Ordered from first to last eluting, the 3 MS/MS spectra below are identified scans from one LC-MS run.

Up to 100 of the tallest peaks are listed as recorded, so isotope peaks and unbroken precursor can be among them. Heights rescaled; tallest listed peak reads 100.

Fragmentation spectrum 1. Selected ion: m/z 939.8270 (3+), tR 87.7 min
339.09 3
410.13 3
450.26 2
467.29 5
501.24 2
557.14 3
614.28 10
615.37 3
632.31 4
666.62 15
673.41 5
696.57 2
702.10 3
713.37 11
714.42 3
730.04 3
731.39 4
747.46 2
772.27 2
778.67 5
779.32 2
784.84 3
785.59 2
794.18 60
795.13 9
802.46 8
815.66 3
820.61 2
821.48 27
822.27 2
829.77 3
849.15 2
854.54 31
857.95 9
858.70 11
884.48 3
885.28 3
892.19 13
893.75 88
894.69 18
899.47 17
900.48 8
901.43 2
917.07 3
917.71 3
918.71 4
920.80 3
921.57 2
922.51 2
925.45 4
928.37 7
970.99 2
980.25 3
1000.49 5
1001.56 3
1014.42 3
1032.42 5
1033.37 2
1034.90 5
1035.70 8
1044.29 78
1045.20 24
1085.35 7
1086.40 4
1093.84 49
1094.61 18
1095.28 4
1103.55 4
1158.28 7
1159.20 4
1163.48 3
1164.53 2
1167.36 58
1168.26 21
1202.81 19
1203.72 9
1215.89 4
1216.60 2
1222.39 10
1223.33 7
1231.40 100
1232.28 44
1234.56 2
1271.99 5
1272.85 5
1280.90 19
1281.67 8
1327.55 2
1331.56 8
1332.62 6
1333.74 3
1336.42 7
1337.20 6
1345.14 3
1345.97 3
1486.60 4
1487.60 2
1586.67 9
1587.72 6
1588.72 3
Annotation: y5 673.41, y6 802.46, y7 899.47, y8 1000.49, y9 1163.48, y10 1234.56, y11 1331.56, y11++ 666.62, y14 1586.67, y14++ 794.18, y15++ 857.95, y16++ 893.75, y18++ 1044.29, y19++ 1093.84, y20++ 1167.36, y21++ 1202.81, y23++ 1280.90, y23+++ 854.54, y24+++ 892.19, b7 632.31, b8 731.39, b10 1032.42, b11 1103.55, b15 1486.60, y10-H2O 1216.60, b4-H2O 339.09, b7-H2O 614.28, b8-H2O 713.37, b10-H2O 1014.42, y22-H2O++ or y22-NH3++ 1222.39, b12 or y22++ 1231.40, b7-H2O isotope 615.37, b8-H2O isotope 714.42, y7 isotope 900.48, y8 isotope 1001.56, b10 isotope 1033.37, y9 isotope 1164.53, y11 isotope 1332.62, b15 isotope 1487.60, y14 isotope 1587.72
Potential peptides:
- GSLVGAFVWDAKPSAPAYTPEREIQK - 0.99
Bonds covered: 16 of 25
Neutral mass: 2816.459 Da

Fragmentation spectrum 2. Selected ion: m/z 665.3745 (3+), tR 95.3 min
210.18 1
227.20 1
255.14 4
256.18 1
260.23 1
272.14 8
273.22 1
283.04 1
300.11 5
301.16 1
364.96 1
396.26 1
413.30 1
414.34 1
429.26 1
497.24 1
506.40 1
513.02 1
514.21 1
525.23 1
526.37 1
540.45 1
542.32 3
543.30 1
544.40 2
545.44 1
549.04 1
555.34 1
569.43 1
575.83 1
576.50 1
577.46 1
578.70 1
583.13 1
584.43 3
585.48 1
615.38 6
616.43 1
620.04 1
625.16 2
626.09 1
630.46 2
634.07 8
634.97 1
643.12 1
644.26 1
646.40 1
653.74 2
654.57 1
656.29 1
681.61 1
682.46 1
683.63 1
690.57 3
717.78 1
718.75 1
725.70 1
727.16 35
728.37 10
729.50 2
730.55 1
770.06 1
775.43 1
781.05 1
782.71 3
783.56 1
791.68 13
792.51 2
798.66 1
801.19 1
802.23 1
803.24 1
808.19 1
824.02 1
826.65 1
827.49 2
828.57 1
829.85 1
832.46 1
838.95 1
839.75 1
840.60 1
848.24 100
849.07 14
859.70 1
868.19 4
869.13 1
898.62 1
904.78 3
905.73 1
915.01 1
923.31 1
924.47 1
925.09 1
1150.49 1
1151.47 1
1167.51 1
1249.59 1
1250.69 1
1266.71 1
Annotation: y6 615.38, y8 827.49, y14++ 727.16, y15++ 791.68, y16++ 848.24, y17++ 904.78, b2 300.11, b4 542.32, b10++ 584.43, b12++ 690.57, b16++ 868.19, a2 272.14, b4 isotope 543.30, y6 isotope 616.43, y8 isotope 828.57
Potential peptides:
- WILEPADRDAVLANVALK - 0.99
Bonds covered: 7 of 17
Neutral mass: 1993.102 Da

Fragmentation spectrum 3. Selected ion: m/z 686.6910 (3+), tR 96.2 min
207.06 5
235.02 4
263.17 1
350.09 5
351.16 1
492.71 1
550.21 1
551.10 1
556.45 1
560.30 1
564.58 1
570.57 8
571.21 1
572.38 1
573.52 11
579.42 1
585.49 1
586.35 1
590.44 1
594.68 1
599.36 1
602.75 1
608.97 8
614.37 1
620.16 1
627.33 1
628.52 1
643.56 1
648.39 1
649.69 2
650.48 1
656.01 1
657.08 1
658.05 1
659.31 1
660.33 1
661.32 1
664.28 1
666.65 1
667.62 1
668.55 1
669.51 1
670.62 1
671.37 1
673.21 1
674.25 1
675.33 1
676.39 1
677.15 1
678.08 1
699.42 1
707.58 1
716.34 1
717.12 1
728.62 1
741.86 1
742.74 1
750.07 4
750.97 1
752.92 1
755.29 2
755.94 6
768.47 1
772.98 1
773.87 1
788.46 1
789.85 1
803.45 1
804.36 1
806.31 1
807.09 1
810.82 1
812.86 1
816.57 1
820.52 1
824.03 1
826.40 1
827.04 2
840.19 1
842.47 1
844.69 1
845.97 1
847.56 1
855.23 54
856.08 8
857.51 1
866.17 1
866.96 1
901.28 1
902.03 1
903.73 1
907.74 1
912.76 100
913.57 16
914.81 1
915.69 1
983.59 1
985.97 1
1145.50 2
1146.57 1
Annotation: y13++ 750.07, y15++ 855.23, y15+++ 570.57, y16++ 912.76, y16+++ 608.97, b2 235.02, b3 350.09, a2 207.06, b3 isotope 351.16
Potential peptides:
- SFDPITVEADRTVVAFYK - 0.90
Bonds covered: 3 of 17
Neutral mass: 2057.051 Da

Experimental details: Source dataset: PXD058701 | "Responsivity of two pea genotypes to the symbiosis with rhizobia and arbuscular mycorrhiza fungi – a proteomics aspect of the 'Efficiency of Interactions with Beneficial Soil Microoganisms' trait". Sampled organism(s): Lathyrus oleraceus. The study compares root proteome responses of a highly symbiotically responsive pea genotype (k-8274) and a low-responsive genotype (k-3358) grown in non-sterile soil. Plants were left uninoculated, given mineral nitrogen, inoculated with rhizobia, or co-inoculated with rhizobia and arbuscular mycorrhizal fungi, and roots were harvested after four weeks. This deposit holds only a subset of runs (control and rhizobia plus AMF). Roots ground frozen, phenol extraction with methanol/ammonium acetate precipitation, TCEP/iodoacetamide, trypsin digestion, C18 stage-tip cleanup; label-free nanoLC (PepMap C18) DDA on LTQ-Orbitrap XL. Recorded for this sample: strain: k-3358 (low responsive); material: root; treatment: non-inoculated control; time: 4 weeks growth; medium: non-sterile soil. Protein cleavage by trypsin. MS2 fragmentation method: CID. Fragments were measured at unit resolution, so match them within 0.5 m/z.